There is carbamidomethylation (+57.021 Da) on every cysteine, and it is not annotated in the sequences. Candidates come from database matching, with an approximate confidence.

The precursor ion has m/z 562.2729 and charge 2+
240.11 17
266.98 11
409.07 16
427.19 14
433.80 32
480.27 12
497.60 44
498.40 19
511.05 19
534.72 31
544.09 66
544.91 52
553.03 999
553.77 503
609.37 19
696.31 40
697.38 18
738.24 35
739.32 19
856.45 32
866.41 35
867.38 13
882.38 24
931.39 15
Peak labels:
480.27	y3 +W(+3.99)DR
738.24	y5 +EE
866.41	y6 +K
433.80	y6^2
553.03	parent-H2O^2
739.32	y5 isotope
867.38	y6 isotope
Assignment: EKKEEW(+3.99)DR
ID confidence: unlikely, 30%
Lower-ranked matches: -
Observed mass: 1122.531 Da

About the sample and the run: The specimen is from Homo sapiens. The sample: strain: MCF-7; material: cells; extract: immunoprecipitate, in-gel trypsin digest. Proteolysis was carried out with trypsin. Fragment tolerance: 0.5 m/z.